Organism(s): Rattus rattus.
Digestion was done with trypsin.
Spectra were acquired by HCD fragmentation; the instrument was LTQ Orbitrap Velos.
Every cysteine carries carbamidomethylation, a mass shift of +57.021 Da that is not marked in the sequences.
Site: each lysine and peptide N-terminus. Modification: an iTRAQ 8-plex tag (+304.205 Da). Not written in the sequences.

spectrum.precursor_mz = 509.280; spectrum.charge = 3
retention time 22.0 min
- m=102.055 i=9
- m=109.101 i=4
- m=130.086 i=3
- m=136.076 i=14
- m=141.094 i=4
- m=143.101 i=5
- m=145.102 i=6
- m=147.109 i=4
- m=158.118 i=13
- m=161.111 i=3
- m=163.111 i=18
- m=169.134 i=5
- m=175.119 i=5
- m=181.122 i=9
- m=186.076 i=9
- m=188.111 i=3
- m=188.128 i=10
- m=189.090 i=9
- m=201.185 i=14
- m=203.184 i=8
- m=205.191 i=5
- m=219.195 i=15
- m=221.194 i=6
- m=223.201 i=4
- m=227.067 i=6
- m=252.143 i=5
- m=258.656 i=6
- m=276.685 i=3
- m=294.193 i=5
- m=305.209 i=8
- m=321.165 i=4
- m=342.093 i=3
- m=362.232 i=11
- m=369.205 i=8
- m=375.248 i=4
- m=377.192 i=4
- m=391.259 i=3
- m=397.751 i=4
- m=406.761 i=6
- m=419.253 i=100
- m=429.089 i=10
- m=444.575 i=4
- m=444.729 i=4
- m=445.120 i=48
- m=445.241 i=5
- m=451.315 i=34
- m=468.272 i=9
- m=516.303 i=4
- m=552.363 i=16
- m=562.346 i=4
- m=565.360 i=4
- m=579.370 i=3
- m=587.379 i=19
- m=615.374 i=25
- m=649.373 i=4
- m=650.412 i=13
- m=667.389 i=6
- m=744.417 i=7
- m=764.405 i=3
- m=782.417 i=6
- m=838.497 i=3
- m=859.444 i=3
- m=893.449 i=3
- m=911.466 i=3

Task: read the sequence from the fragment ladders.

A precursor at m/z 509.280 with charge 3+ means a neutral mass of 1524.818 Da.

y-ion series, C-terminus onward, starting at 19.018 (water plus a proton):
y1 451.315: +432.297 = K(+304.21)
y2 552.363: +101.048 = T
y3 667.389: +115.026 = D
y4 782.417: +115.028 = D
y5 911.466: +129.049 = E
Remaining mass between the last y ion and MH+: 614.36 = a gap, not read here

From a start of one proton (1.007), the b ions read from the N-terminal end:
b1 362.232: +361.225 = G with the terminal +304.21
b2 419.253: +57.021 = G
b3 516.303: +97.050 = P
b4 615.374: +99.071 = V
b5 744.417: +129.043 = E
b6 859.444: +115.027 = D
What remains between the final b ion and the whole peptide (MH+, less water)? 648.37 = a gap, not read here

So the match is GGPVEDDTK, and its mass works out to 1524.825 Da.

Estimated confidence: 99%
Fragment annotation: 419.253 (b2), 451.315 (y1), 615.374 (b4), 587.379 (a4), 552.363 (y2), 362.232 (b1), 102.055 (imm. E), 305.209 (whole tag), 744.417 (b5), 667.389 (y3), 782.417 (y4), 516.303 (b3), 649.373 (y3-18), 893.449 (y5-18), 391.259 (a2), 859.444 (b6), 911.466 (y5), 764.405 (y4-18), 276.685 (y2(2+))